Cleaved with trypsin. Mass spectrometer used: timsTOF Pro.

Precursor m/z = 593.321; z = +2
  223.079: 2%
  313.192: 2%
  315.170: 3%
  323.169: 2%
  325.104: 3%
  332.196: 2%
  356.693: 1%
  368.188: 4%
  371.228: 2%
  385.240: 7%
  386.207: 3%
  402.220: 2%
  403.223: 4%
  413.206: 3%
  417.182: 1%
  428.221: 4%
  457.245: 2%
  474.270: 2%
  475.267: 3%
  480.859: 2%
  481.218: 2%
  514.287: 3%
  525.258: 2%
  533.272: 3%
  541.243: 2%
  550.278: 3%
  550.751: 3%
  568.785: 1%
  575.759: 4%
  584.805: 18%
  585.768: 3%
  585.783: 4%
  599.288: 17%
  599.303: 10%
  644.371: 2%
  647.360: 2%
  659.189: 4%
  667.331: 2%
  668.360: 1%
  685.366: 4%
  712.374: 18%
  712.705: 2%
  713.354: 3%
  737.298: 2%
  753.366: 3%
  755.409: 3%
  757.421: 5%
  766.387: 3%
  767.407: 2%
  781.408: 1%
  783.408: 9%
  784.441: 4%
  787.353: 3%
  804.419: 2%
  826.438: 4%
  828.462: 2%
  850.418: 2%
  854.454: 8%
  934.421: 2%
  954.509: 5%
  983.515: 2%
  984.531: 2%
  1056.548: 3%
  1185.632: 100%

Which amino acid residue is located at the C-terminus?
K, lysine.

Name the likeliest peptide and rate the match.
RAEANGLAAQGK
Confidence: 99%

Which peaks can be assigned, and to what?
precursor 1185.632; b7 712.374; precursor-NH3²⁺ 584.805; b6 599.288; b8 783.408; b9 854.454; b4 428.221; y4 403.223; y3-NH3 315.170; b8-NH3 766.387; y4-NH3 386.207; y7 644.371; y3 332.196; y5 474.270; y5-NH3 457.245; b7²⁺ 356.693

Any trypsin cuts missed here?
1, located after R1.

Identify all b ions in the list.
b4, b6, b7, b8 and b9.

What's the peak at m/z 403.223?
Peak m/z 403.223 -> y4: the last 4 residues (AQGK), charge 1+.